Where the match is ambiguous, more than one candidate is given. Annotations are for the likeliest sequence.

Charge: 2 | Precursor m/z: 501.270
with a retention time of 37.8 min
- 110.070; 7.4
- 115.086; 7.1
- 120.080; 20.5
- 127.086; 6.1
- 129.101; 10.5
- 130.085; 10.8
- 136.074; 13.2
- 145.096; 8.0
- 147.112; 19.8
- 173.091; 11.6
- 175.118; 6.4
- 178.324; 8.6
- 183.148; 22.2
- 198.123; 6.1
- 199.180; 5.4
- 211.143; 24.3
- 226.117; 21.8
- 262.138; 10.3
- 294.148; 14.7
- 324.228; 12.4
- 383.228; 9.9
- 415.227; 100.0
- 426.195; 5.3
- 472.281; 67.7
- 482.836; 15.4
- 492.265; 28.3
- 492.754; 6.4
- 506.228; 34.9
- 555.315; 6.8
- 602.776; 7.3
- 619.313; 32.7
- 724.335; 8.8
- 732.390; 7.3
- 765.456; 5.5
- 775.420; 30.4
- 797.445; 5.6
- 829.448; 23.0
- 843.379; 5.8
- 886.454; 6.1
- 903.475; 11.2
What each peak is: 147.112 y1; 294.148 y2; 506.228 y4; 619.313 y5; 732.390 y6; 829.448 y7; 415.227 y7²⁺; 173.091 b2; 383.228 b4; 129.101 y1-H2O; 130.085 y1-NH3; 555.315 y5-CH4SO; 145.096 a2; 492.265 prec-H2O²⁺; 492.754 prec-NH3²⁺; 183.148 int PI-CO; 211.143 int PI; 324.228 int PII
Call: ATPIIPDM(ox)K [0.99]
Mods: oxidation on M8
Formula: C44H76N10O14S
Matched intensity: 58%
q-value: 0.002
Observed mass: 1000.525 Da

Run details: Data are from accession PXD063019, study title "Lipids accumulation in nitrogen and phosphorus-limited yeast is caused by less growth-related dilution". Species listed for the study: Yarrowia lipolytica and Rhodotorula toruloides. The sample: strain: IFO0880; material: cells; method: label-free data-dependent acquisition, Orbitrap Fusion Lumos. Proteins were cut into peptides with trypsin. Fragmentation: HCD.